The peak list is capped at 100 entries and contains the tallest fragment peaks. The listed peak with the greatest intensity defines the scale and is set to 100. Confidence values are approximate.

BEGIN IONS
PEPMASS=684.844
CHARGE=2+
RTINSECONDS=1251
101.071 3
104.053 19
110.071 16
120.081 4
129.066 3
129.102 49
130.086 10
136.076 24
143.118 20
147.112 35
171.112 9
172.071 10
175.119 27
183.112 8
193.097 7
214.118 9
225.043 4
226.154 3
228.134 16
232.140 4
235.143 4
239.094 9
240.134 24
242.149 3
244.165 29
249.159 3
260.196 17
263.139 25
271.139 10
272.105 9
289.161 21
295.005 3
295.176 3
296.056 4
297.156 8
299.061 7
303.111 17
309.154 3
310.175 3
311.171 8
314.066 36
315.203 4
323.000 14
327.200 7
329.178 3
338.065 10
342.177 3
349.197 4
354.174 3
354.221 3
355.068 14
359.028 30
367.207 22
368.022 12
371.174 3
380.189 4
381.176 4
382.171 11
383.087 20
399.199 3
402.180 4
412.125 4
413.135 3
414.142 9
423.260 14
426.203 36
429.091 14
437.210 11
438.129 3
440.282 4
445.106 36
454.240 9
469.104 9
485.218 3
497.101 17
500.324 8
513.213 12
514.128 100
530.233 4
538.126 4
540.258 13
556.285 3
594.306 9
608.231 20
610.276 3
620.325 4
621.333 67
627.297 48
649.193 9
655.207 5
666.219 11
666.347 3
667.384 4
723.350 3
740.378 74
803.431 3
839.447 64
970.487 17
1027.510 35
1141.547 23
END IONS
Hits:
  AGVNGMVLSNHGGR, 0.99
Mods: none
Bond coverage: 11 of 13
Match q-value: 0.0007
Stretches of unproven order: A1-G2, N10-H11
Fragment ions:
740.378  y7
839.447  y8
627.297  y6
1027.510  y10
175.119  y1
1141.547  y11
289.161  y3
104.053  immonium M
970.487  y9
303.111  internal NGM
228.134  b3
110.071  immonium H
540.258  y5
513.213  b6-NH3
382.171  b5-NH3
271.139  internal GVN
232.140  y2
402.180  internal VNGM
723.350  y7-NH3
399.199  b5
101.071  a2
129.066  b2
342.177  b4

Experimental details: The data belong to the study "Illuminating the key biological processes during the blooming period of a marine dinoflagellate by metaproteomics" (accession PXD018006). The material is from Prorocentrum donghaiense. The sample: material: cells (field phytoplankton); setting: coastal sea, dinoflagellate bloom area; extract: tryptic peptides, high-pH reversed-phase fraction. Protease for the digest: trypsin. Fragmentation: HCD; instrument: Q Exactive HF.